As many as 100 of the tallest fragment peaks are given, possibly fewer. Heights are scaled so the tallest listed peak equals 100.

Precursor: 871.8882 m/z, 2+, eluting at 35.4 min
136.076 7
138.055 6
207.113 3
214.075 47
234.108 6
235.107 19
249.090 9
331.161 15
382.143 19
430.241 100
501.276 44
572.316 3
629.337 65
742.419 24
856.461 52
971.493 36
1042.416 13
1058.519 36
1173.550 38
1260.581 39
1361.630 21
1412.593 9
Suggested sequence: YAM[Oxidation]TSN[Deamidated]SDNLGAAPSAR (0.99)
Modified residues: oxidation on M3 and deamidation on N6; Chemical formula: C70H111N21O29S; Theoretical neutral mass: 1741.7577 Da; Error: +2.4 ppm; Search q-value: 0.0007; Neutral mass: 1741.762 Da; Residues the ladder does not order: Y1-A2, P14-R17
Fragment ions: 136.076: imm(Y); 207.113: a2; 235.107: b2; 249.090: int M[Oxidation]T; 382.143: b3; 430.241: y4; 501.276: y5; 572.316: y6; 629.337: y7; 742.419: y8; 856.461: y9; 971.493: y10; 1058.519: y11; 1173.550: y12; 1260.581: y13; 1361.630: y14

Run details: Proteolytic enzyme: trypsin. Mass spectrometer: Q Exactive.